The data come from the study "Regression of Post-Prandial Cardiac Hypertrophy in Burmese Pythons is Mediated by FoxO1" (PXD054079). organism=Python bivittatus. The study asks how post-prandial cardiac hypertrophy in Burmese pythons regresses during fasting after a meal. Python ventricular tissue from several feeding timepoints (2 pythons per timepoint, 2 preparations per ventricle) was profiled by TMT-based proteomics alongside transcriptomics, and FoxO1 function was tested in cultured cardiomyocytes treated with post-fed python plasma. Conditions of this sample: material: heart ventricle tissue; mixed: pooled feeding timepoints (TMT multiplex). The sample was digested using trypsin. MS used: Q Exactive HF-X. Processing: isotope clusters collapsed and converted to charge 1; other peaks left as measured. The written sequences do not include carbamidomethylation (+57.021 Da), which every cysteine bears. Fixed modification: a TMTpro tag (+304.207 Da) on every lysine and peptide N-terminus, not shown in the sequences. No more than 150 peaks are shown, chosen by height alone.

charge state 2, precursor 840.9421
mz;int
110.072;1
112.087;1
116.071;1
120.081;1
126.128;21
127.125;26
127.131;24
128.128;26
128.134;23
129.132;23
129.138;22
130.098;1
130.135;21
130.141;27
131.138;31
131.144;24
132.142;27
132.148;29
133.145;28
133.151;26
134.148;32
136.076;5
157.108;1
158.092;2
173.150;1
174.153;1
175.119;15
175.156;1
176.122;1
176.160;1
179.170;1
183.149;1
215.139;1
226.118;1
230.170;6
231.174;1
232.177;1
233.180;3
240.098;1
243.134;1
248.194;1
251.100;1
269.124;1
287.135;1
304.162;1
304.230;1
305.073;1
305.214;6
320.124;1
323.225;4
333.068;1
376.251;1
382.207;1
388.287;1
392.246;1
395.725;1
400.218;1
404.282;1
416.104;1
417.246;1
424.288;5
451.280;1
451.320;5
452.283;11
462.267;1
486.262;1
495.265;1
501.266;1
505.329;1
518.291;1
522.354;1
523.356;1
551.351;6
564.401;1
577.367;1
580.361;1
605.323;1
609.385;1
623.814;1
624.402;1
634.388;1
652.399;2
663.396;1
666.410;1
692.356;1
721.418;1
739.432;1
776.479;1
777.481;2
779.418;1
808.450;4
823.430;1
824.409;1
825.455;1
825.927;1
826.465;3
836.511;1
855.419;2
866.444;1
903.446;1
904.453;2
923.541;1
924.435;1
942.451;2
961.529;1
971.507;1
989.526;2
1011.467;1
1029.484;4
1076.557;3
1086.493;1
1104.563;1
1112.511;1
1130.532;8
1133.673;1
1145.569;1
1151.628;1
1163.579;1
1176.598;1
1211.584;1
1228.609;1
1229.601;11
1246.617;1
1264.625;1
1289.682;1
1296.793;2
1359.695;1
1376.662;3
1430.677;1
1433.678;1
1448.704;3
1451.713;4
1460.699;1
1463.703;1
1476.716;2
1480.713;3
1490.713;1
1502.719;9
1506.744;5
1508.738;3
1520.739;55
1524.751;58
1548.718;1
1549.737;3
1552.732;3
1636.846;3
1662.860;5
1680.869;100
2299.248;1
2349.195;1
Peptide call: FVTSSYSSTLER
Certainty: 0.99
Mods: only the fixed ones
Chemical formula: C68[13C]7H118N16[15N]2O25
Matched intensity: 73%
Cleavages seen: 11 of 11
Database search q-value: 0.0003
From protein: F-box/LRR-repeat protein 8 (FBXL8, A0A9F2WCC1)
Position in protein: 299-310
Peak assignments: imm R-NH3 = 112.087 | imm F = 120.081 | reporter = 126.128 | reporter = 127.125 | reporter = 127.131 | reporter = 128.128 | reporter = 128.134 | reporter = 129.132 | reporter = 129.138 | reporter = 130.135 | reporter = 130.141 | reporter = 131.138 | reporter = 131.144 | reporter = 132.142 | reporter = 132.148 | reporter = 133.145 | reporter = 133.151 | reporter = 134.148 | imm Y = 136.076 | y1-H2O = 157.108 | y1-NH3 = 158.092 | y1 = 175.119 | y1 13C = 176.122 | y2-NH3 = 287.135 | y2 = 304.162 | tag ion = 305.214 | y3-NH3 = 400.218 | y3 = 417.246 | a1 = 424.288 | b1 = 452.283 | y4-NH3 = 501.266 | y4 = 518.291 | a2 = 523.356 | b2 = 551.351 | y5 = 605.323 | a3 = 624.402 | b3-H2O = 634.388 | b3 = 652.399 | y6 = 692.356 | b4-H2O = 721.418 | b4 = 739.432 | b5-H2O = 808.450 | b5 = 826.465 | y7 = 855.419 | y8-H2O = 924.435 | y8 = 942.451 | a6 = 961.529 | b6-H2O = 971.507 | b6 = 989.526 | y9-H2O = 1011.467 | y9 = 1029.484 | b7 = 1076.557 | y10 = 1130.532 | y11-H2O = 1211.584 | y11 = 1229.601 | b9-H2O = 1246.617 | parent = 1680.869